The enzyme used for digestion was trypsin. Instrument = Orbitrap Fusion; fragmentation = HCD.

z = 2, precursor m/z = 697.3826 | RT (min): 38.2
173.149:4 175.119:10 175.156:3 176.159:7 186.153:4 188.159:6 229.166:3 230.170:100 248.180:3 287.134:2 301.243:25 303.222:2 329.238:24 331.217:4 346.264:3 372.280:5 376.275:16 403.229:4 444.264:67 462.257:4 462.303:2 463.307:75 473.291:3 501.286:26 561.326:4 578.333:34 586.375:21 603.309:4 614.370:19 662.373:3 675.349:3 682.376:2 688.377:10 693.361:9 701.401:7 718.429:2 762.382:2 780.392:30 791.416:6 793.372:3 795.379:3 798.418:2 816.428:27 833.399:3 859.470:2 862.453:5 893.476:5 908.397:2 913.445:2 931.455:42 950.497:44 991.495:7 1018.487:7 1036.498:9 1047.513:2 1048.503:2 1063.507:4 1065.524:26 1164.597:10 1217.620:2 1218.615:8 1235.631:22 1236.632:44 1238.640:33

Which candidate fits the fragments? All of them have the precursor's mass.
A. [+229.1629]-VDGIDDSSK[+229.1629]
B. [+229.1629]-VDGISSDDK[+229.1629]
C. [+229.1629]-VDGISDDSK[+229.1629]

Answer C: [+229.1629]-VDGISDDSK[+229.1629]. Matched b and y ions stand at 12 for A, 12 for B and 16 for C.

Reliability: 0.99
Labelled peaks: 230.170 is tag ion | 301.243 is a1 | 329.238 is b1 | 376.275 is y1 | 444.264 is b2 | 463.307 is y2 | 473.291 is a3 | 501.286 is b3 | 578.333 is y3 | 586.375 is a4 | 614.370 is b4 | 675.349 is y4-18 | 688.377 is p-18^2 | 693.361 is y4 | 701.401 is b5 | 762.382 is y5-18 | 780.392 is y5 | 798.418 is b6-18 | 816.428 is b6 | 893.476 is y6 | 913.445 is b7-18 | 931.455 is b7 | 950.497 is y7 | 1018.487 is b8 | 1047.513 is y8-18 | 1048.503 is y8-17 | 1065.524 is y8